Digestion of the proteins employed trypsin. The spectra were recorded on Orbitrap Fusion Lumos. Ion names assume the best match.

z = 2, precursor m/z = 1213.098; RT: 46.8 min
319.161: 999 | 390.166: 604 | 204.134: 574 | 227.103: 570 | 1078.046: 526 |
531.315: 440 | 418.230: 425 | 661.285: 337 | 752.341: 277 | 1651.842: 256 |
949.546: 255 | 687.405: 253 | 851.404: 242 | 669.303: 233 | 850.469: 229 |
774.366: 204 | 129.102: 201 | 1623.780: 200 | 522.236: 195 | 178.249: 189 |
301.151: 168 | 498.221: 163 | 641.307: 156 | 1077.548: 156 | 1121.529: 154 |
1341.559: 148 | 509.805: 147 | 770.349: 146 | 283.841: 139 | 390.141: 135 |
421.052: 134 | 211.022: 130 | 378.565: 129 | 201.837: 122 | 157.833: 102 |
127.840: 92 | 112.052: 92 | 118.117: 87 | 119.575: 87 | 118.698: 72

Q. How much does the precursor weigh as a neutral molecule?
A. The calculation (m/z − 1.00728) × 2 returns 2424.181 Da.

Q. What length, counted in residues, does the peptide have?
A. Residues: 22.

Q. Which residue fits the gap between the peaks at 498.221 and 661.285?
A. Gap of 163.064 observed, consistent with residue mass 163.063 for tyrosine (Y).

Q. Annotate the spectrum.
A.
ion	m/z
y2+	204.134
y3+	319.161
y4+	418.230
y5+	531.315
y7+	687.405
y8+	850.469
y9+	949.546
y15+	1651.842
y19++	1077.548
b5+	498.221
b6+	661.285
b7+	774.366
y3-H2O+	301.151
a2+	129.102
internal-PE	227.103
internal-PEY	390.166

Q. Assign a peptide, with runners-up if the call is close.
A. VGDPEYISGEKDWVYGVLVN(deam)GK
Estimated probability: 99%
Alternative assignments: nothing close